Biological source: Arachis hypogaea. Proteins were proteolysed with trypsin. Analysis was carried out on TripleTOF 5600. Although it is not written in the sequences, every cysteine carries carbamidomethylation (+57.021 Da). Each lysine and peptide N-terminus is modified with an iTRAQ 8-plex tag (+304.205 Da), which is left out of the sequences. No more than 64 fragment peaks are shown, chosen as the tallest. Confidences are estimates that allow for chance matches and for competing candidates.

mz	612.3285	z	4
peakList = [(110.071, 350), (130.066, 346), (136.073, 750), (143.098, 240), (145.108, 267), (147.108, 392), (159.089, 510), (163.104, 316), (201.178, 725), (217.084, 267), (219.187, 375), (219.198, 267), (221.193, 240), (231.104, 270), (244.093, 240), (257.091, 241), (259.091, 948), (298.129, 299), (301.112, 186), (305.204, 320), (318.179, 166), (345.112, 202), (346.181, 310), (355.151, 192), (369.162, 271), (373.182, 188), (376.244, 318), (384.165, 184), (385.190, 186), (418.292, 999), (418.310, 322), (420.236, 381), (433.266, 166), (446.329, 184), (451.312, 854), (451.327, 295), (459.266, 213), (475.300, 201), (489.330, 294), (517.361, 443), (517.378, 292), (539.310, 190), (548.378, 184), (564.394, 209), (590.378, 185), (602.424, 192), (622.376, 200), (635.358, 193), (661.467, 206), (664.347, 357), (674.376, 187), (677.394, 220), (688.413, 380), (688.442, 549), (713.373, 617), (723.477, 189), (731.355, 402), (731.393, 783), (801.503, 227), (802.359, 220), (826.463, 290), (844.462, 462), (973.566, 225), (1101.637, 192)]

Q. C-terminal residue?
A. R = arginine.

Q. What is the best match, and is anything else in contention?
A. IVGNIGDQWSDILGTNIGNR 0.99

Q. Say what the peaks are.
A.
159.089	imm(W)
301.112	int. GDQ
346.181	y3
418.292	b1
459.266	y4
517.361	b2
664.347	y12-H2O²⁺
688.442	b4
713.373	y7-H2O
731.393	y7
801.503	b5
826.463	y8-H2O
844.462	y8
973.566	b7
1101.637	b8

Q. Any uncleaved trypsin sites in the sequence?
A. No site was missed.

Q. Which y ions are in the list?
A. y3, y4, y7 and y8.

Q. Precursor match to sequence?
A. The calculated m/z equals 612.3302; accordingly, the error equals -2.9 ppm.